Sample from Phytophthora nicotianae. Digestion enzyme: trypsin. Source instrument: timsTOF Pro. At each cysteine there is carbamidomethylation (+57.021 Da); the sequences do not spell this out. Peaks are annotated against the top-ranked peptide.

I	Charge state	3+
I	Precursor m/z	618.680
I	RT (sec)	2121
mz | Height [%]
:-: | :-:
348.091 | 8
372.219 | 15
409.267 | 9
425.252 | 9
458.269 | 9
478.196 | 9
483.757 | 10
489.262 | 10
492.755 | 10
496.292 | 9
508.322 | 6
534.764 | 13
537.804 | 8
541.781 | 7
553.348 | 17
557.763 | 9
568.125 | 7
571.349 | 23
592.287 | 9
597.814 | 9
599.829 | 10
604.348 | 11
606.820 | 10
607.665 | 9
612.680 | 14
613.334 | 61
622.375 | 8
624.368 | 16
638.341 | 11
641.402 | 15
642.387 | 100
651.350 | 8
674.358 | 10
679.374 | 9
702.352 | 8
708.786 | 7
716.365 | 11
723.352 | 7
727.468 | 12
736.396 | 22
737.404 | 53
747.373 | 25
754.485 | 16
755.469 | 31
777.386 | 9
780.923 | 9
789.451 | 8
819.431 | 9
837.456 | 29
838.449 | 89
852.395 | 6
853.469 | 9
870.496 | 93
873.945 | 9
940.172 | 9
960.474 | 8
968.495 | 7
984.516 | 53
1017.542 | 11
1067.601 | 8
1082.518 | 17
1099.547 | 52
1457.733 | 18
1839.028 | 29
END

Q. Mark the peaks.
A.
  508.32 y4
  736.40 y6
  837.46 y7
  984.52 y8
  492.76 y8(2+)
  1099.55 y9
  606.82 y10(2+)
  458.27 b4
  571.35 b5
  642.39 b6
  755.47 b7
  870.50 b8
  1017.54 b9
  747.37 b13(2+)
  604.35 y5-H2O
  819.43 y7-H2O
  483.76 y8-H2O(2+)
  1082.52 y9-NH3
  597.81 y10-H2O(2+)
  624.37 b6-H2O
  853.47 b8-NH3
  612.68 p-H2O(3+)
  478.20 internal DFTN

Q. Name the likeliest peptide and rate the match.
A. KLN[+0.9840]TLAIDFTNNFITK
ID confidence: 0.95
Other contenders: none found

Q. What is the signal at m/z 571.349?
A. m/z 571.349 corresponds to b5, i.e. the first 5 residues (KLNTL), charge 1+.

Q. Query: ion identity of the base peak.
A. m/z 642.387 is due to b6, that is, the first 6 residues (KLNTLA), charge 1+.

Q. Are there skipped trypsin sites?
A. Yes; the enzyme missed 1, after K1.